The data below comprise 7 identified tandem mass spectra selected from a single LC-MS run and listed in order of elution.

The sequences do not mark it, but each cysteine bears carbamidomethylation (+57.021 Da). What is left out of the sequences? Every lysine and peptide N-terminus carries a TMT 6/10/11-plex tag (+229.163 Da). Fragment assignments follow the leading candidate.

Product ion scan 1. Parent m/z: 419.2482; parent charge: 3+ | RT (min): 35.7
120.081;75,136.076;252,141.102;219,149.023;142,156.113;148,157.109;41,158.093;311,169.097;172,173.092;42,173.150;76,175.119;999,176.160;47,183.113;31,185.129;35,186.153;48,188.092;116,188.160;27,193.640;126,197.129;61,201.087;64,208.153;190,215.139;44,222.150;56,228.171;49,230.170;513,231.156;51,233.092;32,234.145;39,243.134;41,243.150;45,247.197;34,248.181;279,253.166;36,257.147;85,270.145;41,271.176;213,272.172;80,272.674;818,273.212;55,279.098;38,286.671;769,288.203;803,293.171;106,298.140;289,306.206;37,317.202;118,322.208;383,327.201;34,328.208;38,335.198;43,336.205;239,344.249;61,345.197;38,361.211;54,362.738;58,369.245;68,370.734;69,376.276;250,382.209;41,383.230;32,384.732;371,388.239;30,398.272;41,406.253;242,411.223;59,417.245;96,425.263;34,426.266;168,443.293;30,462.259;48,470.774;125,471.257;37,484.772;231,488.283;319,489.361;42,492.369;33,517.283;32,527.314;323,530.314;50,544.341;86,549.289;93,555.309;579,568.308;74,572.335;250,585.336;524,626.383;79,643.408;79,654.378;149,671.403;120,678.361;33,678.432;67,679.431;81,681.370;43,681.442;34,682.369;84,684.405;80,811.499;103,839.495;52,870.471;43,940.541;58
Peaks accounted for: 175.119 y1, 288.203 y2, 417.245 y3, 488.283 y4, 585.336 y5, 293.171 y5++, 684.405 y6, 870.471 y8, 193.640 b1++, 443.293 b2, 222.150 b2++, 572.335 b3, 286.671 b3++, 671.403 b4, 336.205 b4++, 384.732 b5++, 839.495 b6, 484.772 b7++, 157.109 y1-H2O, 158.093 y1-NH3, 271.176 y2-NH3, 471.257 y4-NH3, 568.308 y5-NH3, 426.266 b2-NH3, 555.309 b3-NH3, 654.378 b4-NH3, 327.201 b4-H2O++, 544.341 a3, 643.408 a4, 811.499 a6, 141.102 int(PA-CO), 169.097 int(PA), 173.092 int(AE-CO), 197.129 int(VP), 201.087 int(AE), 215.139 int(EL-CO), 243.134 int(EL), 298.140 int(PAE), 411.223 int(PAEL), 230.170 tag ion
Candidates, best first:
1) RGEVPAELR (firm, 99%)
Mods: only the fixed ones
Mass error: -1.6 ppm
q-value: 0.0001
Protein match: NSFL1 cofactor p47 (Nsfl1c, Q9CZ44)
Protein's organism: Mus musculus
Stretches of unproven order: none

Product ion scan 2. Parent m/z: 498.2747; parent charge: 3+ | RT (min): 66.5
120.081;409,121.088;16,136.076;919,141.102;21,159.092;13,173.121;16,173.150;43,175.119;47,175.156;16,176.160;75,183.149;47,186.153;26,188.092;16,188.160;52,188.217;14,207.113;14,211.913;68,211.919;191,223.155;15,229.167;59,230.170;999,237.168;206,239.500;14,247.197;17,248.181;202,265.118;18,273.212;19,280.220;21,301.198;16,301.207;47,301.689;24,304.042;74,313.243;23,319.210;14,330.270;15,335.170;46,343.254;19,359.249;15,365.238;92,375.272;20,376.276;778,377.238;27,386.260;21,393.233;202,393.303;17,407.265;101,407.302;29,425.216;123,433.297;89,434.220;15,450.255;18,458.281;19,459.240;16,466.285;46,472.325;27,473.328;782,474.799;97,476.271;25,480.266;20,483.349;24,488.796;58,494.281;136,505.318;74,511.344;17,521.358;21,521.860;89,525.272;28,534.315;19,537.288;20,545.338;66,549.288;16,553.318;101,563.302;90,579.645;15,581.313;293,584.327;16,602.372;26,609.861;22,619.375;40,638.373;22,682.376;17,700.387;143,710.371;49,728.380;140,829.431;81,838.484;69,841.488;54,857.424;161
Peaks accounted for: 376.276 y1, 473.328 y2, 237.168 y2++, 393.233 b1, 494.281 b2, 581.313 b3, 728.380 b4, 857.424 b5, 359.249 y1-NH3, 476.271 b2-H2O, 563.302 b3-H2O, 710.371 b4-H2O, 365.238 a1, 466.285 a2, 553.318 a3, 700.387 a4, 829.431 a5, 120.081 imm. F, 136.076 imm. Y, 230.170 tag ion
Candidates, best first:
1) YTSFEYPK (firm, 99%)
Mods: only the fixed ones
Mass error: +0.5 ppm
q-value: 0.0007
Stretches of unproven order: none

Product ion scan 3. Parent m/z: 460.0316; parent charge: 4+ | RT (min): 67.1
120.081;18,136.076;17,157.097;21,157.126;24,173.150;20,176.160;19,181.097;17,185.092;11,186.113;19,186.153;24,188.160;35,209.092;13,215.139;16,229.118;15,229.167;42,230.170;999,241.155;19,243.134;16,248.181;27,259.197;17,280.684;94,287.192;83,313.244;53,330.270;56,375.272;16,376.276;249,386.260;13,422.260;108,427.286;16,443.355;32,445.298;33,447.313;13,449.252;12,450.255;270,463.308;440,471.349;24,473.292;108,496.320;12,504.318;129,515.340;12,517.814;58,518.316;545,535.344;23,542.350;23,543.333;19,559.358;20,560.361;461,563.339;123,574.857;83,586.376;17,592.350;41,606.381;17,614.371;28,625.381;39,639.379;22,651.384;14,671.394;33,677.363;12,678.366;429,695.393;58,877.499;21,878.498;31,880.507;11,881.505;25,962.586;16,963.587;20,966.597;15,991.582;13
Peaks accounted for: 376.276 y1, 463.308 y2, 560.361 y3, 280.684 y3++, 287.192 b1, 450.255 b2, 563.339 b3, 678.366 b4, 518.316 b5++, 574.857 b6++, 639.379 b7++, 445.298 y2-H2O, 542.350 y3-H2O, 543.333 y3-NH3, 671.394 y4-H2O, 259.197 a1, 422.260 a2, 535.344 a3, 157.097 int(PS-CO), 185.092 int(PS), 215.139 int(LE-CO), 229.118 int(LD), 243.134 int(LE), 443.355 int(KL-CO), 471.349 int(KL), 473.292 int(DK), 586.376 int(LDK), 136.076 imm. Y, 230.170 tag ion
Candidates, best first:
1) GYLDKLEPSK (firm, 99%)
Mods: only the fixed ones
Mass error: +0.4 ppm
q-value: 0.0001
Protein match: ATP synthase F(1) complex subunit alpha, mitochondrial (Atp5f1a, Q03265)
Protein's organism: Mus musculus
Stretches of unproven order: none

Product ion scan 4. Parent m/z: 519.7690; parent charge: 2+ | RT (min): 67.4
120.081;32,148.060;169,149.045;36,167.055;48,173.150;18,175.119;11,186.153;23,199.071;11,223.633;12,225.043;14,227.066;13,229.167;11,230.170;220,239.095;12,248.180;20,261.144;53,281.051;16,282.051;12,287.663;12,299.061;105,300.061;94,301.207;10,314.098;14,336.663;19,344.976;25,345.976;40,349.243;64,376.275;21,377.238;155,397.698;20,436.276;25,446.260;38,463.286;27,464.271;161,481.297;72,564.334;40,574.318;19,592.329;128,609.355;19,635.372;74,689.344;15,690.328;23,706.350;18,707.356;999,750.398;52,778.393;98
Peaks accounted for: 148.060 y1, 261.144 y2, 377.238 b1, 464.271 b2, 592.329 b3, 707.356 b4, 778.393 b5, 446.260 b2-H2O, 574.318 b3-H2O, 689.344 b4-H2O, 690.328 b4-NH3, 349.243 a1, 436.276 a2, 564.334 a3, 750.398 a5, 120.081 imm. F, 230.170 tag ion
Candidates, best first:
1) FSQDALE (firm, 99%)
Mods: only the fixed ones
Mass error: +0.2 ppm
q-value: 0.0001
Protein match: Seminal vesicle secretory protein 4 (Svs4, P18419)
Protein's organism: Mus musculus
Stretches of unproven order: none

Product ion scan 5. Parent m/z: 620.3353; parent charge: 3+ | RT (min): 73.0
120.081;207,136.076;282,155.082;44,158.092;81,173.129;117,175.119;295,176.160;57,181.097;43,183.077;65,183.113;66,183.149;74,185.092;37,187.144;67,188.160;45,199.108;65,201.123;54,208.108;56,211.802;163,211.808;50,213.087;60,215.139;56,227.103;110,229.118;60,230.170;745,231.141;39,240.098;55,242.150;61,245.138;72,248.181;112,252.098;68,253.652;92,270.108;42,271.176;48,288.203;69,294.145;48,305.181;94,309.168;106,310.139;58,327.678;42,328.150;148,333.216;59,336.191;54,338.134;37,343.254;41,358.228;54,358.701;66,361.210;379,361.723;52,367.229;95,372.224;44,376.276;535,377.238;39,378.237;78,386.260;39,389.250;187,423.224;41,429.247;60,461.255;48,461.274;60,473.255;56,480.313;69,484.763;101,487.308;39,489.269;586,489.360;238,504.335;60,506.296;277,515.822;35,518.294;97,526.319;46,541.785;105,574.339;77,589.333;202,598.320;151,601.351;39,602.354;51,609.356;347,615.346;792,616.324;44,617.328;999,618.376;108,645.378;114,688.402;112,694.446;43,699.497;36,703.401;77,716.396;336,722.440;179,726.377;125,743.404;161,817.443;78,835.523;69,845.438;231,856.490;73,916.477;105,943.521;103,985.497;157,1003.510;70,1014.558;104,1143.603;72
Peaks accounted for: 175.119 y1, 288.203 y2, 389.250 y3, 518.294 y4, 615.346 y5, 743.404 y6, 856.490 y7, 943.521 y8, 1014.558 y9, 1143.603 y10, 361.210 b1, 489.269 b2, 617.328 b3, 716.396 b4, 845.438 b5, 916.477 b6, 1003.510 b7, 158.092 y1-NH3, 271.176 y2-NH3, 372.224 y3-NH3, 598.320 y5-NH3, 726.377 y6-NH3, 985.497 b7-H2O, 333.216 a1, 461.274 a2, 589.333 a3, 688.402 a4, 817.443 a5, 173.129 int(SL-CO), 183.113 int(SL-H2O), 187.144 int(TL-CO), 199.108 int(PE-CO), 201.123 int(SL), 215.139 int(TL), 227.103 int(PE), 229.118 int(VE), 242.150 int(LQ), 310.139 int(PET-H2O), 328.150 int(PET), 230.170 tag ion
Candidates, best first:
1) MQQVEASLQPETLR (firm, 99%)
Mods: only the fixed ones
Mass error: +1.0 ppm
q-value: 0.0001
Stretches of unproven order: none

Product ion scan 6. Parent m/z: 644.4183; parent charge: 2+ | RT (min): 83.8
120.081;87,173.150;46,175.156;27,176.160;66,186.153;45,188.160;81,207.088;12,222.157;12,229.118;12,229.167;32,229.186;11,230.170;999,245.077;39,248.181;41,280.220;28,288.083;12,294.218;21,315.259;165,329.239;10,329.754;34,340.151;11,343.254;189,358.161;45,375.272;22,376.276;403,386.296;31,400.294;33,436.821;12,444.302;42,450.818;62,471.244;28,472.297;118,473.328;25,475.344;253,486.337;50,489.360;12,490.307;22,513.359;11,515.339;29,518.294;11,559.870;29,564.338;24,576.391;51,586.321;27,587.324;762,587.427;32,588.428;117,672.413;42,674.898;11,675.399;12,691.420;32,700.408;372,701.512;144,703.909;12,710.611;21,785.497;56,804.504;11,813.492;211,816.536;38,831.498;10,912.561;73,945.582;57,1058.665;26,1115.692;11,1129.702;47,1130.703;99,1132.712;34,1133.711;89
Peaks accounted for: 376.276 y1, 475.344 y2, 588.428 y3, 701.512 y4, 816.536 y5, 945.582 y6, 343.254 b1, 472.297 b2, 587.324 b3, 700.408 b4, 813.492 b5, 912.561 b6, 315.259 a1, 444.302 a2, 672.413 a4, 785.497 a5, 229.118 int(DL), 245.077 int(ED), 340.151 int(EDL-H2O), 358.161 int(EDL), 471.244 int(EDLI), 230.170 tag ion
Candidates, best first:
1) LEDLIVK (firm, 99%)
Mods: only the fixed ones
Mass error: +0.4 ppm
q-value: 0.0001
Protein match: Acetyl-CoA acetyltransferase, mitochondrial (Acat1, Q8QZT1)
Protein's organism: Mus musculus
Stretches of unproven order: none

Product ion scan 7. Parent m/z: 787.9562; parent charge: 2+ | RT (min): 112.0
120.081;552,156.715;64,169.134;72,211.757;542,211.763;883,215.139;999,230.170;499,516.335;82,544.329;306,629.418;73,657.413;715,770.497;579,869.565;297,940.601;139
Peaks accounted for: 215.139 y2, 544.329 b4, 657.413 b5, 770.497 b6, 869.565 b7, 940.601 b8, 516.335 a4, 629.418 a5, 120.081 imm. F, 230.170 tag ion
Candidates, best first:
1) LGGSLIVAFEGSPV (good, 90%)
Mods: only the fixed ones
Mass error: +3.8 ppm
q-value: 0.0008
Protein match: Destrin (Dstn, Q9R0P5)
Protein's organism: Mus musculus
Stretches of unproven order: L1-S4, F9-S12, P13-V14

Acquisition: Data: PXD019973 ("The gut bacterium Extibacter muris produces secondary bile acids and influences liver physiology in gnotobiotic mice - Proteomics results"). Species of origin: Mus musculus. Mice were colonized from birth with the minimal microbiota Oligo-MM with or without Extibacter muris and fed a low-fat or high-fat diet for eight weeks. Liver proteomes were measured by TMT-labelled untargeted proteomics to assess the effect of E. muris colonization. The sample: material: liver. Proteins were proteolysed with trypsin. Which instrument? Q Exactive HF.